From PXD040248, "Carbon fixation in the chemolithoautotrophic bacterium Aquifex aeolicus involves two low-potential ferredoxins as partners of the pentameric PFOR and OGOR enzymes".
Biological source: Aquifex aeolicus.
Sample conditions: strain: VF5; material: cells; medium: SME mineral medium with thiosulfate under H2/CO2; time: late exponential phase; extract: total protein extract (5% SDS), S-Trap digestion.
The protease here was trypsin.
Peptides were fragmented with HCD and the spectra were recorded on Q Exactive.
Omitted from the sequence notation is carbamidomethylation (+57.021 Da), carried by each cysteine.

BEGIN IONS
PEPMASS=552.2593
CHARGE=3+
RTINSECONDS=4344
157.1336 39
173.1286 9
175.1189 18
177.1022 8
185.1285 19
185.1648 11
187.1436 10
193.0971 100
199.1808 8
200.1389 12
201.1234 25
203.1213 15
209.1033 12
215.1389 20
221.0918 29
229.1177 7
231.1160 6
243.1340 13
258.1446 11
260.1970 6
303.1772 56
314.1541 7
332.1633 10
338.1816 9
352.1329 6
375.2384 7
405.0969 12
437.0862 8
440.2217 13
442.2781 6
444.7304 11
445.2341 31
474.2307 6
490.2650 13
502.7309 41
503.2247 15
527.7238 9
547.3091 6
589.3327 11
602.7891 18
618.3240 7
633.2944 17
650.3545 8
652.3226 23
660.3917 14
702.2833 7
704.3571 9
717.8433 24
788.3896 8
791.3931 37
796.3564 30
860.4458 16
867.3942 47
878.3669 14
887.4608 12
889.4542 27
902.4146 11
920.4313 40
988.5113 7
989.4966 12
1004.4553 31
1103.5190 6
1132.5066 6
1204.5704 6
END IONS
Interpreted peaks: 173.1286 [internal VT-CO]; 175.1189 [y1+]; 193.0971 [a2+]; 201.1234 [internal VT]; 203.1213 [internal MV-CO]; 209.1033 [internal HA]; 221.0918 [b2+]; 231.1160 [internal MV]; 303.1772 [y2+]; 314.1541 [internal MVT-H2O]; 332.1633 [internal MVT]; 338.1816 [internal TVH]; 352.1329 [b3+]; 502.7309 [y8++]; 602.7891 [y10++]; 633.2944 [y5+]; 652.3226 [y11++]; 717.8433 [y12++]; 796.3564 [y6+]; 867.3942 [y7+]; 1004.4553 [y8+]; 1103.5190 [y9+]; 1204.5704 [y10+]
Assignment: GYMVTVHAYTNDQR
Estimated probability: 99%
PTMs: none | Error: -0.5 ppm | Intensity explained: 50% | Bonds covered: 10 of 13 | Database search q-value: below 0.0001 | Observed mass: 1653.756 Da | Order taken from the database: G1-Y2, T10-D12